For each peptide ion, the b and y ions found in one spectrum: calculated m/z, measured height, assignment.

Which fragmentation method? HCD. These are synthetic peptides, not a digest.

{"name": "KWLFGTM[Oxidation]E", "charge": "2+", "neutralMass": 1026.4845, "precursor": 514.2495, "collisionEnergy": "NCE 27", "msms": {"148.060": [100, "y1+"], "295.096": [58, "y2+"], "315.182": [9, "b2+"], "396.144": [12, "y3+"], "428.266": [50, "b3+"], "440.723": [9, "b7++"], "453.165": [32, "y4+"], "575.334": [41, "b4+"], "600.233": [48, "y5+"], "632.355": [11, "b5+"], "713.317": [9, "y6+"], "733.403": [35, "b6+"], "880.439": [26, "b7+"]}}

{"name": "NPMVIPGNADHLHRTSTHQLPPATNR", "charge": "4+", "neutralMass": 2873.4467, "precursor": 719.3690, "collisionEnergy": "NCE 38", "msms": {"175.119": [36, "y1+"], "212.103": [29, "b2+"], "328.180": [35, "y6++"], "343.143": [27, "b3+"], "442.212": [12, "b4+"], "558.299": [28, "y5+"], "655.352": [100, "y6+"], "698.843": [8, "b13++"], "739.895": [10, "y13++"], "768.436": [27, "y7+"], "774.060": [39, "y21+++"], "808.424": [19, "y14++"], "896.495": [15, "y8+"], "933.496": [20, "y16++"], "1160.586": [15, "y21++"]}}

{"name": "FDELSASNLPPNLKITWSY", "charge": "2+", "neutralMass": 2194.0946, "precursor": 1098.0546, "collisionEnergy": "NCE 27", "msms": {"182.081": [1, "y1+"], "263.103": [4, "b2+"], "269.113": [3, "y2+"], "392.145": [11, "b3+"], "455.193": [8, "y3+"], "505.229": [7, "b4+"], "556.240": [4, "y4+"], "592.261": [3, "b5+"], "609.830": [1, "y10++"], "663.298": [4, "b6+"], "669.324": [1, "y5+"], "750.330": [1, "b7+"], "797.419": [8, "y6+"], "864.373": [7, "b8+"], "870.962": [3, "b16++"], "902.486": [1, "y16++"], "910.503": [3, "y7+"], "964.002": [6, "b17++"], "977.457": [39, "b9+"], "1007.518": [5, "b18++"], "1024.520": [1, "y18++"], "1024.546": [1, "y8+"], "1074.510": [1, "b10+"], "1121.599": [7, "y9+"], "1218.652": [100, "y10+"], "1331.736": [6, "y11+"], "1398.690": [1, "b13+"], "1445.779": [3, "y12+"], "1532.811": [6, "y13+"], "1603.848": [3, "y14+"], "1639.869": [4, "b15+"], "1690.880": [2, "y15+"], "1740.917": [1, "b16+"]}}

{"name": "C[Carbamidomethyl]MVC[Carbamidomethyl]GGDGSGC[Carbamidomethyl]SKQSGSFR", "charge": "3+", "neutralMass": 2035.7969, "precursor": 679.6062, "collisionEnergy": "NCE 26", "msms": {"175.119": [2, "y1+"], "292.078": [30, "b2+"], "391.147": [19, "b3+"], "551.177": [4, "b4+"], "553.273": [1, "y5+"], "557.259": [1, "y10++"], "629.286": [11, "y12++"], "681.331": [4, "y6+"], "686.799": [2, "y13++"], "715.310": [8, "y14++"], "743.821": [42, "y15++"], "823.836": [100, "y16++"], "873.370": [78, "y17++"], "938.890": [5, "y18++"], "1257.564": [1, "y12+"]}}

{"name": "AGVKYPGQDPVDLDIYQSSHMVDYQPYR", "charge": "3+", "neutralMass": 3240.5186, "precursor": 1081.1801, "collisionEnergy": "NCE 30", "msms": {"175.119": [22, "y1+"], "228.134": [9, "b3+"], "356.229": [34, "b4+"], "435.235": [36, "y3+"], "519.293": [100, "b5+"], "563.294": [14, "y4+"], "604.779": [4, "y9++"], "726.357": [64, "y5+"], "837.372": [7, "y13++"], "841.384": [27, "y6+"], "893.914": [7, "y14++"], "916.452": [8, "b9+"], "940.452": [27, "y7+"], "1007.970": [6, "y16++"], "1071.493": [26, "y8+"], "1163.544": [38, "y19++"], "1208.552": [20, "y9+"], "1227.600": [5, "b12+"], "1295.584": [22, "y10+"], "1313.598": [5, "y22++"], "1362.124": [39, "y23++"], "1382.616": [24, "y11+"], "1510.674": [13, "y12+"], "1673.738": [17, "y13+"], "1786.822": [8, "y14+"], "1901.849": [7, "y15+"]}}

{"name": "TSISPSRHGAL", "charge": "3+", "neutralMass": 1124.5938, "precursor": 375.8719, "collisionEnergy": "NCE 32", "msms": {"132.102": [67, "y1+"], "189.087": [51, "b2+"], "203.139": [10, "y2+"], "369.206": [75, "y7++"], "397.219": [15, "y4+"], "412.722": [51, "y8++"], "553.320": [16, "y5+"], "640.353": [54, "y6+"], "737.405": [100, "y7+"], "824.437": [67, "y8+"]}}

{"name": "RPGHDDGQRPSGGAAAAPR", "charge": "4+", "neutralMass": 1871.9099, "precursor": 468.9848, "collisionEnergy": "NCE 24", "msms": {"175.119": [4, "y1+"], "207.627": [10, "y4++"], "224.624": [15, "b4++"], "243.145": [12, "y5++"], "254.161": [5, "b2+"], "272.172": [22, "y2+"], "282.138": [21, "b5++"], "311.183": [4, "b3+"], "339.651": [20, "b6++"], "343.209": [38, "y3+"], "368.162": [4, "b7++"], "414.246": [62, "y4+"], "432.191": [6, "b8++"], "439.873": [10, "b13+++"], "448.242": [5, "b4+"], "463.552": [29, "b14+++"], "485.283": [29, "y5+"], "487.231": [23, "b15+++"], "505.778": [14, "y11++"], "510.910": [6, "b16+++"], "540.593": [8, "y17+++"], "569.807": [8, "y12++"], "598.318": [34, "y13++"], "655.832": [25, "y14++"], "659.306": [33, "b13++"], "694.824": [100, "b14++"], "713.345": [23, "y15++"], "730.343": [36, "b15++"], "765.861": [19, "b16++"]}}

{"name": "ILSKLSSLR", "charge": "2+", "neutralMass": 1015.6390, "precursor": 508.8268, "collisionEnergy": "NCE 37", "msms": {"175.119": [20, "y1+"], "227.175": [14, "b2+"], "288.203": [3, "y2+"], "314.207": [2, "b3+"], "352.227": [10, "y6++"], "375.235": [5, "y3+"], "395.743": [18, "y7++"], "442.302": [2, "b4+"], "452.285": [12, "y8++"], "462.267": [37, "y4+"], "575.351": [63, "y5+"], "703.446": [19, "y6+"], "790.478": [100, "y7+"], "903.562": [16, "y8+"]}}

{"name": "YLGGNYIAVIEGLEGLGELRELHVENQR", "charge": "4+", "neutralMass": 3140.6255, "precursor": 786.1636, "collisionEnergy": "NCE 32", "msms": {"175.119": [13, "y1+"], "277.155": [100, "b2+"], "303.178": [3, "y2+"], "334.176": [8, "b3+"], "342.177": [6, "y8+++"], "391.699": [3, "y6++"], "417.220": [8, "y3+"], "505.241": [8, "b5+"], "546.263": [6, "y4+"], "550.629": [2, "y14+++"], "590.813": [4, "y9++"], "593.643": [3, "y15+++"], "631.338": [4, "y16+++"], "645.331": [10, "y5+"], "647.355": [18, "y10++"], "650.345": [3, "y17+++"], "693.359": [6, "y18+++"], "711.876": [6, "y11++"], "731.054": [6, "y19+++"], "740.387": [30, "y12++"], "764.077": [4, "y20+++"], "781.388": [7, "b7+"], "782.390": [10, "y6+"], "796.929": [8, "y13++"], "825.440": [63, "y14++"], "825.450": [63, "y22+++"], "889.961": [42, "y15++"], "895.474": [6, "y7+"], "946.503": [16, "y16++"], "951.493": [8, "b9+"], "955.833": [5, "y26+++"], "975.014": [64, "y17++"], "1039.535": [72, "y18++"], "1096.077": [71, "y19++"], "1145.611": [48, "y20++"], "1181.130": [37, "y21++"]}}